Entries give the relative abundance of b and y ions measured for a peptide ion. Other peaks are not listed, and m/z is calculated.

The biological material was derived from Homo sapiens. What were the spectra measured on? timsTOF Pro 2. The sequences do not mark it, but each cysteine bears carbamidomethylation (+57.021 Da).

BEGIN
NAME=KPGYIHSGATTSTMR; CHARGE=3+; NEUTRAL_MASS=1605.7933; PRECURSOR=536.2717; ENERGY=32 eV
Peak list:
446.240 (100) = b4
494.239 (66) = y4
559.324 (54) = b5
595.287 (73) = y5
691.330 (90) = y13++
696.334 (22) = y6
767.372 (45) = y7
824.393 (9) = y8
911.425 (56) = y9
911.473 (75) = b9
1048.484 (56) = y10
1161.568 (40) = y11
1381.653 (40) = y13
END

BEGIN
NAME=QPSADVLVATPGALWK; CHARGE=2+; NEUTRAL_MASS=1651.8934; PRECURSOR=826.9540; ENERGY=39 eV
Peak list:
333.192 (60) = y2
446.276 (73) = y3
598.283 (60) = b6
671.388 (51) = y6
772.435 (100) = y7
810.436 (51) = b8
843.472 (36) = y8
942.541 (37) = y9
1055.625 (65) = y10
1427.789 (51) = y14
END

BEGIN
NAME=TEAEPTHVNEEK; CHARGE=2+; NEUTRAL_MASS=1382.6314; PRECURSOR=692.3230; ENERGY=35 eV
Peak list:
231.098 (100) = b2
431.177 (55) = b4
519.241 (63) = y4
618.309 (69) = y5
766.337 (36) = b7
856.416 (49) = y7
865.405 (19) = b8
953.469 (48) = y8
979.448 (51) = b9
1282.591 (30) = y11
END

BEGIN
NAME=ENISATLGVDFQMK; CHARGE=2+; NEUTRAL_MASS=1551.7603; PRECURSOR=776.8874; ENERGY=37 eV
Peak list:
444.209 (9) = b4
553.280 (49) = y4
668.307 (57) = y5
767.376 (65) = y6
824.397 (70) = y7
937.481 (100) = y8
1109.566 (28) = y10
1147.563 (14) = b11
END

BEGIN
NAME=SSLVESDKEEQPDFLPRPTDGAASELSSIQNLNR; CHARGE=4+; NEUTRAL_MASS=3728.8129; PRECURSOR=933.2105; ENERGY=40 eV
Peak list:
289.162 (100) = y2
387.224 (39) = b4
402.246 (53) = y3
516.266 (64) = b5
516.289 (38) = y4
522.793 (74) = y9++
552.756 (64) = b10++
587.315 (71) = y10++
616.786 (57) = b11++
644.347 (64) = y5
722.826 (49) = b13++
757.432 (34) = y6
844.464 (73) = y7
846.420 (42) = b8
931.496 (57) = y8
979.479 (17) = b17++
1044.580 (16) = y9
1104.505 (34) = b10
1136.042 (34) = b20++
1200.072 (50) = b22++
1235.590 (75) = b23++
1249.635 (43) = y23++
1260.654 (38) = y11
1279.106 (30) = b24++
1331.691 (43) = y12
1343.628 (31) = b25++
END

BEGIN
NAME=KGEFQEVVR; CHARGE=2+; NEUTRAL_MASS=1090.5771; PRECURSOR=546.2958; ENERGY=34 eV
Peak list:
315.166 (100) = b3
373.256 (79) = y3
462.235 (68) = b4
502.298 (81) = y4
590.293 (92) = b5
630.357 (53) = y5
719.336 (99) = b6
777.425 (97) = y6
818.404 (62) = b7
906.468 (42) = y7
963.489 (61) = y8
END

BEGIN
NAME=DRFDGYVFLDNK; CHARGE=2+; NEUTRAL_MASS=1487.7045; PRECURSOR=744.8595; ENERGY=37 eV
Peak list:
261.156 (79) = y2
376.183 (56) = y3
489.267 (34) = y4
534.231 (97) = b4
591.252 (22) = b5
636.335 (37) = y5
735.404 (56) = y6
754.315 (55) = b6
853.384 (60) = b7
898.467 (56) = y7
955.488 (8) = y8
1000.452 (100) = b8
1070.515 (19) = y9
1113.536 (54) = b9
1217.584 (54) = y10
1228.563 (71) = b10
END

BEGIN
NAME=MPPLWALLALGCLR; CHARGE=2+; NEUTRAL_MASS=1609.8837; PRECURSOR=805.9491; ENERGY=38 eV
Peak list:
439.237 (46) = b4
505.255 (100) = y4
618.339 (56) = y5
802.460 (67) = y7
809.438 (34) = b7
993.559 (36) = b9
1106.643 (30) = b10
1172.661 (36) = y10
END

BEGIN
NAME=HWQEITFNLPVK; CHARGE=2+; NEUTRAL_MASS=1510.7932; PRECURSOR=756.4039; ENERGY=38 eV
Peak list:
324.146 (48) = b2
343.234 (21) = y3
452.204 (100) = b3
456.318 (57) = y4
570.361 (55) = y5
581.247 (60) = b4
694.331 (83) = b5
717.429 (32) = y6
795.378 (53) = b6
818.477 (77) = y7
931.561 (90) = y8
942.447 (58) = b7
1056.490 (47) = b8
1060.604 (9) = y9
1169.574 (91) = b9
1188.662 (20) = y10
1365.695 (17) = b11
1374.742 (22) = y11
END

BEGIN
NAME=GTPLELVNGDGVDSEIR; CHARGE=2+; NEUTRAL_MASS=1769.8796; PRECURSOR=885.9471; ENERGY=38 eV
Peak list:
288.203 (40) = y2
369.213 (70) = b4
498.256 (86) = b5
504.278 (43) = y4
611.340 (49) = b6
619.305 (10) = y5
710.408 (35) = b7
718.373 (27) = y6
775.394 (47) = y7
824.451 (62) = b8
881.473 (53) = b9
890.421 (41) = y8
947.443 (100) = y9
996.500 (66) = b10
1053.521 (85) = b11
1061.486 (34) = y10
1152.589 (49) = b12
1160.554 (35) = y11
1273.638 (48) = y12
1354.649 (11) = b14
1402.681 (66) = y13
END

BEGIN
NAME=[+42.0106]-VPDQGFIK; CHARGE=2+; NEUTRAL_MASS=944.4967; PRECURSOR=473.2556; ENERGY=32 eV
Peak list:
260.197 (10) = y2
407.265 (12) = y3
539.246 (100) = b5
686.314 (29) = b6
707.372 (9) = y6
799.398 (8) = b7
END